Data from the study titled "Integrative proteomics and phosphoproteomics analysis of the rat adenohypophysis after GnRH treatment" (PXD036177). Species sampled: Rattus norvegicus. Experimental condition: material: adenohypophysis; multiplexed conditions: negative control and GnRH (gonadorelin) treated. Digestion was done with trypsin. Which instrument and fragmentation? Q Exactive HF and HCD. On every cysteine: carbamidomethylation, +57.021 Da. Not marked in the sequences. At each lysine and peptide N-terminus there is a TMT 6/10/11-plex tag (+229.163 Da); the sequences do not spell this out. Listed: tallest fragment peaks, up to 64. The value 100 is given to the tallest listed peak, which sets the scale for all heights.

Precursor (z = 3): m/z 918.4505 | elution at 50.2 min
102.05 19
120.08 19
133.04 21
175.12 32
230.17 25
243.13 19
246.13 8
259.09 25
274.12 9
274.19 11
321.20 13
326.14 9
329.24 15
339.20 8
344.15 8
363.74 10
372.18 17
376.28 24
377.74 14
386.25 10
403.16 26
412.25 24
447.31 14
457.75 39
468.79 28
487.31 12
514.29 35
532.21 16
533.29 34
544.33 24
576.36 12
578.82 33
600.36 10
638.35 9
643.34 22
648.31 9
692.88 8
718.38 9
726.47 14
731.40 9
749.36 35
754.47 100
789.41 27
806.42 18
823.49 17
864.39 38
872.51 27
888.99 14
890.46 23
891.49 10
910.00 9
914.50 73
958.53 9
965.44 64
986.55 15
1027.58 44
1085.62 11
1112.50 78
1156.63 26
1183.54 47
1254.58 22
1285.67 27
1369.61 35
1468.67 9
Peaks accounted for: immonium E (102.05), immonium F (120.08), immonium C(cam) (133.04), y1 (175.12), tag ion (230.17), internal LE (243.13), internal IC-CO (246.13), internal EE (259.09), internal IC (274.12), y2 (274.19), internal EVD-H2O (326.14), b1 (329.24), internal EVD (344.15), internal LEE (372.18), internal CLE (403.16), b3 (487.31), internal CLEE (532.21), y4 (533.29), b4 (544.33), y5 (648.31), a6 (726.47), y6 (749.36), b6 (754.47), y7 (864.39), b7 (914.50), y8 (965.44), b8 (1027.58), y9 (1112.50), b9 (1156.63), y10 (1183.54), y11 (1254.58), b10 (1285.67), y12 (1369.61), y13 (1468.67)
Peptide: VGTGPICLEEVDAAFTDTDCVVR
Match confidence: almost certain
Elemental formula: C114[13C]4H190N29[15N]O41S2
Calculated monoisotopic mass: 2752.3251 Da
Error: +1.7 ppm
Matched intensity: 66%
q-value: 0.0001
Protein: Ubiquitin carboxyl-terminal hydrolase 19 (Usp19, Q6J1Y9)
Position in protein: 71-93
Measured neutral mass: 2752.330 Da